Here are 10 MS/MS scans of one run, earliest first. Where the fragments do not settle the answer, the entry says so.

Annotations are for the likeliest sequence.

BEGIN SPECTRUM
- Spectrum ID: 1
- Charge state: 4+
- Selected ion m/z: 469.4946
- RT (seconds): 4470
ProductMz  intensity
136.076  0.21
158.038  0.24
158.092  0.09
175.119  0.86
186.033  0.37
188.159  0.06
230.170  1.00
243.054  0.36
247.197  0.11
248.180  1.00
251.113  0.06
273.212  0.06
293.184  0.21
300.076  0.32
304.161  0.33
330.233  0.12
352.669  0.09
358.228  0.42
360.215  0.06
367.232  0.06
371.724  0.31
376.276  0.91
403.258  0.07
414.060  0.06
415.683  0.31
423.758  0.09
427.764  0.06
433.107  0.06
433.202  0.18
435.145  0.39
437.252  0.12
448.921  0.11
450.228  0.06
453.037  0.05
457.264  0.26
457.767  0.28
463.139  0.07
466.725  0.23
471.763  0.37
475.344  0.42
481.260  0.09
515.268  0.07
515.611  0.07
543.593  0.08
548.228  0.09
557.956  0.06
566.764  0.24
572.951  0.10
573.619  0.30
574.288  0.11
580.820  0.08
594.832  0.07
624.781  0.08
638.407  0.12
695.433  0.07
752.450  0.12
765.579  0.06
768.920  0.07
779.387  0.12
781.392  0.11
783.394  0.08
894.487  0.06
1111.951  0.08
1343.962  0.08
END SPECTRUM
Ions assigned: 158.092 y1-NH3; 175.119 y1; 230.170 cleaved tag; 304.161 y2; 330.233 a1; 352.669 y5 2+; 358.228 b1; 371.724 b4 2+; 433.202 y3; 466.725 y7 2+; 471.763 b6 2+; 481.260 b10 3+; 548.228 y4; 566.764 y9 2+
Call: [TMT6plex]-QLRDAEVERDEER selected as M+1
P(correct): 99%
Elemental formula: C73[13C]4H129N24[15N]O29

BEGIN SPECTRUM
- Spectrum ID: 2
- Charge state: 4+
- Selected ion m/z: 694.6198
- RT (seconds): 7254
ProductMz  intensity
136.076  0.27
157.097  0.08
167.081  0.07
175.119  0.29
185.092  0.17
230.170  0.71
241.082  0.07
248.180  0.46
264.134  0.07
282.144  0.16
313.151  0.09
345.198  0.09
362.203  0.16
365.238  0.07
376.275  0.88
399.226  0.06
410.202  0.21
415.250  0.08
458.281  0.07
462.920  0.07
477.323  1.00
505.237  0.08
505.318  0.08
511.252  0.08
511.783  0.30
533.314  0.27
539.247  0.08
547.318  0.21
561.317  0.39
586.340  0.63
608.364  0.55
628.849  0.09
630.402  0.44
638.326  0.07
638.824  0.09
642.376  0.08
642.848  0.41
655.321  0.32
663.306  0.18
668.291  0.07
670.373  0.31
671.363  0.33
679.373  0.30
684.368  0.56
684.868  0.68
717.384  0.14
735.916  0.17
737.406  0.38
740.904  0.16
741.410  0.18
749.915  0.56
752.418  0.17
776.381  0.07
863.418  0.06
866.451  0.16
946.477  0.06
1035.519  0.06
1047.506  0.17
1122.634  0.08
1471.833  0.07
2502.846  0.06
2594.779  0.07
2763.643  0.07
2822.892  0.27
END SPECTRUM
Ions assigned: 136.076 imm. Y; 157.097 internal PS-CO; 167.081 internal PS-H2O; 185.092 internal PS; 230.170 cleaved tag; 264.134 internal PPS-H2O; 282.144 internal PPS; 313.151 internal PSQ; 376.275 y1; 399.226 b5 2+; 410.202 internal PPSQ; 415.250 b2; 477.323 y2; 511.783 b7 2+; 539.247 internal PPSQE; 561.317 b8 2+; 608.364 y3; 638.326 y9 2+; 638.824 y9 2+ isotope; 642.848 b9 2+; 668.291 internal PPSQEE; 684.368 b10-H2O 2+; 684.868 b10-H2O 2+ isotope; 737.406 y4; 740.904 b11-H2O 2+; 741.410 b11-H2O 2+ isotope; 749.915 b11 2+; 866.451 y5
Call: [TMT6plex]-GQPREPQVYTLPPSQEEMTK[TMT6plex] selected as M+2
P(correct): 98%
Elemental formula: C116[13C]8H199N29[15N]2O38S

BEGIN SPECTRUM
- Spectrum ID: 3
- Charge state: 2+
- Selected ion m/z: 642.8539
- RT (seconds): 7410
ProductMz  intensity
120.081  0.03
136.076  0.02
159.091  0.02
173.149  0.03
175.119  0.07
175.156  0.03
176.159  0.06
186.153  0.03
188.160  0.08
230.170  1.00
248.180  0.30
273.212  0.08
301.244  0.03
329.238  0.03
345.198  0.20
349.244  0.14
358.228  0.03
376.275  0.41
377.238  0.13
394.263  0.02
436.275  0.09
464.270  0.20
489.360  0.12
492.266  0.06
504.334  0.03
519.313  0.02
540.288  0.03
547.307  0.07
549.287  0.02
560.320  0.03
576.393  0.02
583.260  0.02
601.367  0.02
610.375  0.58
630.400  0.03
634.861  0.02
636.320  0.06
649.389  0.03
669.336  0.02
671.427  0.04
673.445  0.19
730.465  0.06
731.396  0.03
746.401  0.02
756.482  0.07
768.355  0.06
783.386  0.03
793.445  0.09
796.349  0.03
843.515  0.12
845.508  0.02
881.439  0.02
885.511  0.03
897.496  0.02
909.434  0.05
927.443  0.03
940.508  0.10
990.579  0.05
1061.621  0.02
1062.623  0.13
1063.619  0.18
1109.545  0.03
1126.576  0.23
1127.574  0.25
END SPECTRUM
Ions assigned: 120.081 imm. F; 230.170 cleaved tag; 345.198 b1; 376.275 y1; 464.270 a2; 489.360 y2; 492.266 b2; 549.287 b3; 636.320 b4; 649.389 y3; 768.355 a5; 793.445 y5; 796.349 b5; 881.439 a6; 909.434 b6; 940.508 y6
Call: [TMT6plex]-DFGSC[Carbamidomethyl]LK[TMT6plex]
P(correct): 99%
Elemental formula: C51[13C]8H95N11[15N]2O16S

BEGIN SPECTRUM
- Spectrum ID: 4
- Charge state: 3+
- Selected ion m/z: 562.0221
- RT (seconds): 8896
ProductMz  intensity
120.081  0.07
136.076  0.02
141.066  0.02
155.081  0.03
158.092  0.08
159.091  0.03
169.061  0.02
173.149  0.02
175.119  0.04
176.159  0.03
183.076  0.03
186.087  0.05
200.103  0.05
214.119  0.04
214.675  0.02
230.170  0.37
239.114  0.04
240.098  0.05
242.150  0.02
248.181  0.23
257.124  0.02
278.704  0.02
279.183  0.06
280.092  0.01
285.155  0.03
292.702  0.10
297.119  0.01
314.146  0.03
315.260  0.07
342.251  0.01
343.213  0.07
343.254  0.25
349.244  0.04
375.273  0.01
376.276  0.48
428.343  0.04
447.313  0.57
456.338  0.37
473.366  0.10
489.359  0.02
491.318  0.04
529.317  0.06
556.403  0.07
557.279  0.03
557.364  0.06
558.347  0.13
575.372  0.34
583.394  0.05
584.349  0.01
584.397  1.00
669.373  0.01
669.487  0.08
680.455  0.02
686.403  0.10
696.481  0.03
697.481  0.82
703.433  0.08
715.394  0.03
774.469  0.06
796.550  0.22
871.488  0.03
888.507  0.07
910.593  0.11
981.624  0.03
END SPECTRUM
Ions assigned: 230.170 cleaved tag; 242.150 internal LQ; 315.260 a1; 343.254 b1; 376.276 y1; 428.343 a2; 447.313 y2; 456.338 b2; 556.403 a3; 584.397 b3
Call: [TMT6plex]-ILQVRAASAPAK[TMT6plex] selected as M+1
P(correct): 70%
Could also be: [TMT6plex]-LLQLQRLETLAR selected as M+1 [15%]

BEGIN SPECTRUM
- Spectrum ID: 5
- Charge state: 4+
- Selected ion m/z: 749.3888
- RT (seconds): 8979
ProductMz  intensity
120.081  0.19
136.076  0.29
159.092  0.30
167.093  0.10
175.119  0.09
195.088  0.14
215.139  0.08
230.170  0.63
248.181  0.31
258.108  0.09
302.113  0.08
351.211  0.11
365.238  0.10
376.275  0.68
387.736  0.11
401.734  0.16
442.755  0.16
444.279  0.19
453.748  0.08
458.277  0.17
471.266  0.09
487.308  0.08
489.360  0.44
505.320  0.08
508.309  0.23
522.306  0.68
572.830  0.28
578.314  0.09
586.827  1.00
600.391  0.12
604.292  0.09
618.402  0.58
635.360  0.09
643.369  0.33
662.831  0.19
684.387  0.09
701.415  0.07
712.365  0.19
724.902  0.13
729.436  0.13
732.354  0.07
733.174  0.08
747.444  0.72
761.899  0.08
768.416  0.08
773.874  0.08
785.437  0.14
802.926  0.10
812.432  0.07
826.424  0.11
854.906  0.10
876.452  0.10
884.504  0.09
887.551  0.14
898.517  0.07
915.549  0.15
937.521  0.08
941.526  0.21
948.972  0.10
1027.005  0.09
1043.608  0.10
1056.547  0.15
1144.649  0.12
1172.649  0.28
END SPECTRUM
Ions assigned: 136.076 imm. Y; 159.092 imm. W; 167.093 internal GH-CO; 195.088 internal GH; 215.139 internal TL; 230.170 cleaved tag; 258.108 internal QE; 302.113 internal WD; 351.211 b4 2+; 376.275 y1; 401.734 b5 2+; 442.755 y5 2+; 458.277 b6 2+; 471.266 y6 2+; 489.360 y2; 522.306 b7 2+; 578.314 b8-NH3 2+; 586.827 b8 2+; 600.391 y3-H2O; 618.402 y3; 643.369 b9 2+; 684.387 b4-NH3; 701.415 b4; 724.902 b10 2+; 729.436 y4-H2O; 747.444 y4; 768.416 b11 2+; 785.437 b5-NH3; 802.926 b12-H2O 2+; 854.906 y12 2+; 876.452 b13 2+; 884.504 y5; 887.551 a6; 898.517 b6-NH3; 915.549 b6; 941.526 y6; 1027.005 b15 2+; 1043.608 b7; 1056.547 y7; 1144.649 a8; 1172.649 b8
Call: [TMT6plex]-RVSETLQEIYSSEWDGHEELK[TMT6plex] selected as M+1
P(correct): 99%
Elemental formula: C126[13C]8H207N31[15N]2O44

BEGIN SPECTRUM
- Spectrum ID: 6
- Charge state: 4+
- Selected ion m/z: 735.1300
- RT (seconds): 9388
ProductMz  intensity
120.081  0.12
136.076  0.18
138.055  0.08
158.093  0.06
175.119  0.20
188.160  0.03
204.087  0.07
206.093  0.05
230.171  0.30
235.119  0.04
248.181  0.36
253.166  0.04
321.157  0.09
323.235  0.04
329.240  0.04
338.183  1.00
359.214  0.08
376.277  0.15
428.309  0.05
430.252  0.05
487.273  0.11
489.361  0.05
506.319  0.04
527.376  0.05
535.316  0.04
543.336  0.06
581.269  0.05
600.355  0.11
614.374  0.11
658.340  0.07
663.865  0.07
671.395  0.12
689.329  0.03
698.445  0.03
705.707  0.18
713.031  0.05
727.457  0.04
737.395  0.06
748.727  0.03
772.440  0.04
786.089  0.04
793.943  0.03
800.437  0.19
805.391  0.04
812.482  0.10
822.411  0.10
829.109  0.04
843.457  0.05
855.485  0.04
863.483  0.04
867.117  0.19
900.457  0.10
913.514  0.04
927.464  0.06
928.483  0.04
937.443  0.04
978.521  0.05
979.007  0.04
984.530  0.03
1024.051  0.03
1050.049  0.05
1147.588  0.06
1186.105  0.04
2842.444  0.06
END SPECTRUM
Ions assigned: 120.081 imm. F; 136.076 imm. Y; 158.093 y1-NH3; 175.119 y1; 230.171 cleaved tag; 321.157 y2-NH3; 338.183 y2; 359.214 b1; 487.273 b2; 535.316 b7 2+; 581.269 y4; 600.355 b3; 663.865 b9 2+; 671.395 b4; 705.707 b15 3+; 713.031 y16 3+; 737.395 b10 2+; 772.440 a5; 786.089 b17 3+; 793.943 b11 2+; 800.437 b5; 805.391 y6-NH3; 822.411 y6; 863.483 b12-NH3 2+; 867.117 b19 3+; 913.514 b6; 937.443 y7
Call: [TMT6plex]-EQLAELRQEFLRQEDQLQDYR selected as M+1
P(correct): 85%
Could also be: [TMT6plex]-EQLAELRQEFLRQ[Deamidated]EDQLQDYR [10%]
Elemental formula: C124[13C]4H203N36[15N]O42

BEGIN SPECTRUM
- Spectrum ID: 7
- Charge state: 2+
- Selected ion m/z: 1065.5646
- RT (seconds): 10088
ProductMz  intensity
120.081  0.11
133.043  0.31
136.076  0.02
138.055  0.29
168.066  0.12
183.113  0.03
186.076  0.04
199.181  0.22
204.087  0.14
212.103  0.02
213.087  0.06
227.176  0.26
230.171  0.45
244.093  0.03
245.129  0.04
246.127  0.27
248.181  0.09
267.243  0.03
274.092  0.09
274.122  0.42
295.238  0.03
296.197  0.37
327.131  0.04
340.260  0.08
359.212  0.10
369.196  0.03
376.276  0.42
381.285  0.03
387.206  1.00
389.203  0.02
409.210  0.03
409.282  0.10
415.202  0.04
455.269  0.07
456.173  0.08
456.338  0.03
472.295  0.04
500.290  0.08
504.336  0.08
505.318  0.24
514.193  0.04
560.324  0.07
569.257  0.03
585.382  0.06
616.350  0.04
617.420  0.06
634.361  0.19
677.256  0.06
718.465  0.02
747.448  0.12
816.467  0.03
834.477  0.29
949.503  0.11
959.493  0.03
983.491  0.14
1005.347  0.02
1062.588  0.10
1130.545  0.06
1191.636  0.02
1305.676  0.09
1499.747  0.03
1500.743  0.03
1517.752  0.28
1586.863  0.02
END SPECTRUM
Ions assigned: 133.043 imm. C(cam); 199.181 a2; 213.087 internal PD; 227.176 b2; 230.171 cleaved tag; 244.093 internal NE; 246.127 internal LC[Carbamidomethyl]-CO; 274.122 internal LC[Carbamidomethyl]; 327.131 internal PDN; 359.212 a3; 369.196 b3-H2O; 376.276 y1; 387.206 b3; 456.173 internal PDNE; 472.295 a4; 500.290 b4; 505.318 y2; 569.257 internal PDNEL; 616.350 y3-H2O; 634.361 y3; 747.448 y4; 816.467 y5-H2O; 834.477 y5; 949.503 y6; 1062.588 y7; 1191.636 y8; 1305.676 y9; 1499.747 y11-H2O; 1500.743 y11-H2O isotope; 1517.752 y11
Call: LLC[Carbamidomethyl]LLPDNELDSLEEK[TMT6plex]
P(correct): 99%
Elemental formula: C90[13C]4H157N20[15N]O32S

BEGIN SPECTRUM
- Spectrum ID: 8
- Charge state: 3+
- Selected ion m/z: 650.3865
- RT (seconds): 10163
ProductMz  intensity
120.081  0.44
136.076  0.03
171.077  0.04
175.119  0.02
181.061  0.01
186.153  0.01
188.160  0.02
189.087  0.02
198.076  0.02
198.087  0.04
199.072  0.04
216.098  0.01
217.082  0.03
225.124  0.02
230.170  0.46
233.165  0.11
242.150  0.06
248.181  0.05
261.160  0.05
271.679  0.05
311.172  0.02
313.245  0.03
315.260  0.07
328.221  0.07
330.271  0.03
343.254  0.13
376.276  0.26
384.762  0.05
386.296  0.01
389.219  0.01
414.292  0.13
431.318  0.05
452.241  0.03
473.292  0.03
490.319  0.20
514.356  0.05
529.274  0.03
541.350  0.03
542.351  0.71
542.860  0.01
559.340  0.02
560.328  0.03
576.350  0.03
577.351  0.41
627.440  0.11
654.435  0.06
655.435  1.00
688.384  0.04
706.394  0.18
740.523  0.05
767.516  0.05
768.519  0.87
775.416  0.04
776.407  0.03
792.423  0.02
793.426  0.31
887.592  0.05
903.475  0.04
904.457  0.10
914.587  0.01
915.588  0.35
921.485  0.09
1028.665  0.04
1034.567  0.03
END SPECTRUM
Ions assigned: 120.081 imm. F; 189.087 internal SE-CO; 198.087 internal QS-H2O; 199.072 internal SE-H2O; 216.098 internal QS; 217.082 internal SE; 230.170 cleaved tag; 233.165 internal LF-CO; 242.150 internal QL; 261.160 internal LF; 315.260 a1; 343.254 b1; 376.276 y1; 386.296 a2; 389.219 internal FLQ; 414.292 b2; 452.241 y6-H2O 2+; 473.292 y2-NH3; 490.319 y2; 514.356 a3; 542.351 b3; 559.340 y3-H2O; 560.328 y3-NH3; 577.351 y3; 627.440 a4; 655.435 b4; 688.384 y4-H2O; 706.394 y4; 740.523 a5; 768.519 b5; 775.416 y5-H2O; 776.407 y5-NH3; 793.426 y5; 887.592 a6; 903.475 y6-H2O; 904.457 y6-NH3; 915.588 b6; 921.485 y6; 1028.665 b7; 1034.567 y7
Call: [TMT6plex]-IAQLLFLQSESNK[TMT6plex]
P(correct): 99%
Elemental formula: C83[13C]8H151N19[15N]2O25

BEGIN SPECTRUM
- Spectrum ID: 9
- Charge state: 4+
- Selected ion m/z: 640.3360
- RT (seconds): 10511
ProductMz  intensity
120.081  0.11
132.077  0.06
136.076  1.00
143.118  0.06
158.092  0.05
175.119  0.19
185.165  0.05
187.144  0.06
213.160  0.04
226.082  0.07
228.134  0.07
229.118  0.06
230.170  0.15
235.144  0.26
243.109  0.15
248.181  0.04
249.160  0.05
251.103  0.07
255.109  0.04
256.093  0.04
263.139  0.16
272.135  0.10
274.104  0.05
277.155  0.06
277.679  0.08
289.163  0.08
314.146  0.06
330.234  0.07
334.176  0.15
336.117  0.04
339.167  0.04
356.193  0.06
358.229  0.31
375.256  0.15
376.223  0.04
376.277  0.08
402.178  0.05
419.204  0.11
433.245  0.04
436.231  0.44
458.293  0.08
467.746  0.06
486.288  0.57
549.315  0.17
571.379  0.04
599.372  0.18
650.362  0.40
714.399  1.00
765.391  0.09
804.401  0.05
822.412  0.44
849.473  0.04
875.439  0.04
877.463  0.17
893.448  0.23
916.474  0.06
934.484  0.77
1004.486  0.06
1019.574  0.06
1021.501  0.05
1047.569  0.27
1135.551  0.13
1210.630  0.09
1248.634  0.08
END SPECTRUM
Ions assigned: 120.081 imm. F; 136.076 imm. Y; 158.092 y1-NH3; 175.119 y1; 185.165 internal VI-CO; 213.160 internal VI; 228.134 internal IN; 229.118 internal LD; 230.170 cleaved tag; 235.144 internal YV-CO; 243.109 internal NQ; 249.160 internal IY-CO; 256.093 internal GDT-H2O; 263.139 internal YV; 272.135 y2-NH3; 274.104 internal GDT; 277.155 internal IY; 289.163 y2; 314.146 internal NQA; 330.234 a1; 334.176 internal YGI; 336.117 internal DYG; 356.193 internal INQ; 358.229 b1; 376.223 internal IYV; 419.204 y3-NH3; 433.245 internal GIYV; 436.231 y3; 458.293 a2; 486.288 b2; 549.315 y4; 571.379 a3; 599.372 b3; 650.362 y5; 714.399 b4; 765.391 y6; 804.401 y7-H2O; 822.412 y7; 849.473 a5; 875.439 y8-H2O; 877.463 b5; 893.448 y8; 916.474 b6-H2O; 934.484 b6; 1004.486 y9-NH3; 1019.574 a7; 1021.501 y9; 1047.569 b7; 1135.551 y10; 1210.630 b8; 1248.634 y11
Call: [TMT6plex]-QQLDYGIYVINQAGDTIFNR selected as M+1
P(correct): 99%
Elemental formula: C112[13C]4H178N29[15N]O35

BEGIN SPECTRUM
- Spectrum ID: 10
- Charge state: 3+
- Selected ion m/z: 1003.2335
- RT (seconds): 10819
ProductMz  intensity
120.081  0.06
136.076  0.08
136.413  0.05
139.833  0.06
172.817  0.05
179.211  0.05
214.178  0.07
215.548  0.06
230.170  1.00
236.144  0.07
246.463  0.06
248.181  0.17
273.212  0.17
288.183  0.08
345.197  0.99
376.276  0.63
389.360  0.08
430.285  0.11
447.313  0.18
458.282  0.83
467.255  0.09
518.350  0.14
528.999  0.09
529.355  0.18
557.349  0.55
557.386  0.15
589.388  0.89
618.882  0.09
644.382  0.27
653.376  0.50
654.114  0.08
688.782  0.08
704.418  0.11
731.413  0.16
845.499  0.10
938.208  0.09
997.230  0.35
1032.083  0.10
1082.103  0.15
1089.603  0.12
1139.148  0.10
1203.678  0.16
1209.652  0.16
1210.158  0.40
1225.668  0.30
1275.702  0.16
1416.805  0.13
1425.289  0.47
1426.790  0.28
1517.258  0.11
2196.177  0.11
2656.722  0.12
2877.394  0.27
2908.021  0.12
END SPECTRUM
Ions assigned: 120.081 imm. F; 230.170 cleaved tag; 345.197 b1; 376.276 y1; 430.285 a2; 447.313 y2; 458.282 b2; 518.350 y3; 529.355 a3; 557.349 b3; 589.388 y4; 644.382 b4; 653.376 y11 2+; 704.418 y5; 731.413 b5; 997.230 parent-NH3 3+; 1082.103 y20 2+; 1089.603 b9; 1209.652 b22 2+; 1210.158 b22 2+ isotope; 1225.668 y23 2+; 1416.805 b12
Call: [TMT6plex]-DLVSSLTSGLLTIGDRFGGALDAAAK[TMT6plex] selected as M+1
P(correct): 99%
Elemental formula: C127[13C]8H226N32[15N]2O42

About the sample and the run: In terms of species, the sample is from Homo sapiens. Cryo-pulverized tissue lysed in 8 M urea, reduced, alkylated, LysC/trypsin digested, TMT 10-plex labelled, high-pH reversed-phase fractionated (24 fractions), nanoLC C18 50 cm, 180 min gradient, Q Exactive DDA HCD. Recorded for this sample: material: lung tissue; clinical group: never-smoker lung adenocarcinoma without EGFR or ALK alteration; extract: tryptic peptides, high-pH reversed-phase fraction, global proteome; fraction: 4. Proteins were cut into peptides with trypsin. Fragmentation: HCD; instrument: Q Exactive.